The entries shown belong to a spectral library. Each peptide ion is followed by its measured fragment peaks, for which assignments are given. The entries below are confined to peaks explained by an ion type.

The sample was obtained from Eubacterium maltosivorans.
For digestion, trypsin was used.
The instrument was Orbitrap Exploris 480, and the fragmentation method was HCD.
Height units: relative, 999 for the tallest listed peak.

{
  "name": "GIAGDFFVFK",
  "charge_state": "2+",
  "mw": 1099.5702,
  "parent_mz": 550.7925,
  "ms2": [[101.071, 11, "internal AG-CO"], [120.080, 46, "immonium F"], [129.066, 22, "internal AG"], [129.102, 26, "y1-H2O"], [143.118, 999, "a2"], [147.113, 40, "y1"], [171.113, 283, "b2"], [242.151, 26, "b3"], [244.093, 29, "internal AGD"], [294.181, 111, "y2"], [295.144, 37, "internal FF"], [320.124, 31, "internal GDF"], [391.160, 35, "internal AGDF"], [393.249, 87, "y3"], [394.209, 21, "internal FFV"], [410.172, 16, "internal DFF"], [467.190, 50, "internal GDFF"], [509.240, 11, "internal DFFV"], [540.317, 48, "y4"], [541.786, 10, "p-H2O^2+"], [687.388, 90, "y5"], [789.396, 11, "b8-H2O"], [802.410, 59, "y6"], [859.433, 178, "y7"], [912.463, 10, "y8-H2O"], [930.470, 409, "y8"]]
}
Confidence in the match: 0.99

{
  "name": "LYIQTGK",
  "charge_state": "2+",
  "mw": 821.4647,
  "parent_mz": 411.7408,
  "ms2": [[129.102, 90, "y1-H2O"], [136.075, 924, "immonium Y"], [204.134, 98, "y2"], [242.150, 119, "internal IQ"], [249.160, 754, "a2"], [277.156, 192, "b2"], [305.181, 492, "y3"], [416.218, 158, "y4-NH3"], [433.240, 262, "y4"], [546.326, 999, "y5"], [709.388, 601, "y6"]]
}
Confidence in the match: 0.95

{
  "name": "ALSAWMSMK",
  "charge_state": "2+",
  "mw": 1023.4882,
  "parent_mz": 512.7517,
  "ms2": [[157.134, 923, "a2"], [185.129, 353, "b2"], [254.148, 139, "b3-H2O"], [345.155, 110, "internal SAW"], [365.186, 292, "y3"], [496.224, 290, "y4"], [682.306, 415, "y5"], [753.347, 203, "y6"], [840.375, 999, "y7"]]
}
Confidence in the match: 0.99

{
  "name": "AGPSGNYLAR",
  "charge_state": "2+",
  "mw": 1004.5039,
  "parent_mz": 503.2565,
  "ms2": [[136.076, 394, "immonium Y"], [175.119, 96, "y1"], [430.720, 106, "y8-NH3^2+"], [439.231, 904, "y8^2+"], [467.743, 169, "y9^2+"], [522.299, 154, "y4"], [636.350, 168, "y5"], [693.365, 599, "y6"], [762.383, 104, "y7-H2O"], [780.401, 999, "y7"], [877.467, 106, "y8"]]
}
Confidence in the match: 0.90